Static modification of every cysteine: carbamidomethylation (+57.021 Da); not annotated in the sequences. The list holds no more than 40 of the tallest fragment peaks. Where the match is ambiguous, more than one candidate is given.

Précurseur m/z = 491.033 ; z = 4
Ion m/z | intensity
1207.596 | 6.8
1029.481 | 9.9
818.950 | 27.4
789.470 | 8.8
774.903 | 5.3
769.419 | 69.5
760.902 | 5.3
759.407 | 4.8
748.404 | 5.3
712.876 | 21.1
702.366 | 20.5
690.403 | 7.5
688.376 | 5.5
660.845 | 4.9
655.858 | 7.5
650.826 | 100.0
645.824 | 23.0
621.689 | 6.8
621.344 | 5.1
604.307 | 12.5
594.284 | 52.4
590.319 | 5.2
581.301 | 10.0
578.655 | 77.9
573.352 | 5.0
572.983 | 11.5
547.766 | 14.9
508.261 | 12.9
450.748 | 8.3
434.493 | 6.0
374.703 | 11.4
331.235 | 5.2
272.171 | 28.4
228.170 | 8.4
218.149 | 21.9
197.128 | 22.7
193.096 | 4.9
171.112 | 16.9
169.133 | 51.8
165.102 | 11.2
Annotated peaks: 218.149 y2 +AK, 331.235 y3 +I, 573.352 y5 +EL, 688.376 y6 +D, 655.858 y11++, 712.876 y12++ +N, 769.419 y13++ +L, 818.950 y14++ +V, 578.655 y15+++ +P, 621.344 y16+++ +K, 228.170 b2 +VK, 759.407 b13++, 760.902 y13-NH3++
Suggested sequence: VKPVLNSIRHEDELIAK
How sure: very strong
Elemental formula: C87H149N25O26
Calculated mass: 1960.1106 Da
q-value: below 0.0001
Observed mass: 1960.103 Da

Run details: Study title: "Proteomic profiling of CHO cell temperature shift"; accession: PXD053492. Organism(s): Cricetulus griseus. Protein digestion was performed with trypsin. Spectra were recorded on Orbitrap Eclipse using HCD fragmentation.